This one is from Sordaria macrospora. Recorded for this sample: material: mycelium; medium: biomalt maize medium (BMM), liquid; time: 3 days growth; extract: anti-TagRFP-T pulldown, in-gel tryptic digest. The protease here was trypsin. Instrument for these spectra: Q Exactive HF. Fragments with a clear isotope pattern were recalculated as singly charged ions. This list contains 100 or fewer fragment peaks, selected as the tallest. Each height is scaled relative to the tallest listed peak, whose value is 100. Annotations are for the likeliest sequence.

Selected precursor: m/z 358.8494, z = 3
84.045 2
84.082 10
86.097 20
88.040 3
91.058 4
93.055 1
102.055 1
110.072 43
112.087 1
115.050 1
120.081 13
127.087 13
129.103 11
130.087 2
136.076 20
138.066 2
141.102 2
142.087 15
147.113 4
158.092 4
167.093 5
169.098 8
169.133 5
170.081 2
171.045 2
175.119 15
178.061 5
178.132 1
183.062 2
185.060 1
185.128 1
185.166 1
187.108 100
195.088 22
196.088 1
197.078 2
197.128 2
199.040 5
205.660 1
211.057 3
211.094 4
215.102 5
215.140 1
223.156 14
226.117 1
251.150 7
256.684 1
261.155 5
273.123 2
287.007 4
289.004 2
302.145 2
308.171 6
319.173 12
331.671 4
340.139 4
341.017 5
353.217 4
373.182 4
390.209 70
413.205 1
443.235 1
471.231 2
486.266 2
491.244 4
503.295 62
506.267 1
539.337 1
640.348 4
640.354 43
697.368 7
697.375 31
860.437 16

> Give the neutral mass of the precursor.
By the relation M = (m/z − 1.00728) × 3, M is 1073.526 Da.

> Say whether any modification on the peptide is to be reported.
Modifications to report: none.

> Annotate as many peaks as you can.
y1 +R at 175.119; y3 +GS at 319.173; y4 +A at 390.209; y5 +I at 503.295; y6 +H at 640.354; y7 +G at 697.375; y8 +Y at 860.437; b2 +DV at 215.102; y1-NH3 at 158.092; y3-NH3 at 302.145; y4-NH3 at 373.182; y5-NH3 at 486.266; a1 at 88.040; a2 at 187.108; int. GH-CO at 167.093; int. IA at 185.128; int. GH at 195.088; int. HI-CO at 223.156; int. HI at 251.150; int. GHI at 308.171; immonium L/I at 86.097; immonium H at 110.072; immonium R-NH3 at 112.087; immonium Y at 136.076

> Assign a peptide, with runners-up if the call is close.
DVYGHIAGSR
Estimated confidence: 99%